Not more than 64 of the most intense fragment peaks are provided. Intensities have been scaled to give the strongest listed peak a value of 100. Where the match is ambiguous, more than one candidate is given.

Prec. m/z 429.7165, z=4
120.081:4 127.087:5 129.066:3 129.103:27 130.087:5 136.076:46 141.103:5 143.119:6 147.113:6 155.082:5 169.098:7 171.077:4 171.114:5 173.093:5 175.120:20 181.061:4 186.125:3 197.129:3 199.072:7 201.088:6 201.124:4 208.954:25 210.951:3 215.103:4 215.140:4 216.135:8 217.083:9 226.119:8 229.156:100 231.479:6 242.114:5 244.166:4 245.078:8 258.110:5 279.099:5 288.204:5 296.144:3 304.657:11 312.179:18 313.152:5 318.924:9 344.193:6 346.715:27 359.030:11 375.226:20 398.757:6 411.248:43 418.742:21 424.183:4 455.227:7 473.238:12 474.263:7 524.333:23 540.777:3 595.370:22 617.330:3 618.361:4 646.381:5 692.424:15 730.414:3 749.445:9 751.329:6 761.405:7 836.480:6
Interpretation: SKQEYDESGPAIVHR (0.99)
Formula: C73H114N22O26 | Matched intensity: 57% | Observed mass: 1714.837 Da | Specificity: one end was not made by the enzyme | Stretches of unproven order: S1-K2
Fragment ions:
127.087 internal GP-CO
136.076 Imm-Y
141.103 internal PA-CO
155.082 internal GP
169.098 internal PA
175.120 y1
199.072 internal ES-H2O
216.135 b2
217.083 internal ES
226.119 internal GPA
231.479 y6 3+
242.114 internal SGP
245.078 internal DE
258.110 internal QE
279.099 internal YD
312.179 y2
313.152 internal SGPA
344.193 b3
346.715 y6 2+
375.226 y7 2+
411.248 y3
418.742 y8 2+
455.227 b4-H2O
473.238 b4
474.263 y9-H2O 2+
524.333 y4
540.777 y10 2+
595.370 y5
692.424 y6
749.445 y7
751.329 b6
836.480 y8

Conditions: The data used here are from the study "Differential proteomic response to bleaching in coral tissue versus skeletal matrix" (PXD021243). Recorded for this sample: organism: Montipora capitata; material: skeletal matrix; treatment: non-bleached. Digestion was done with trypsin. The peptide ions were fragmented by HCD; the mass spectrometer was Q Exactive.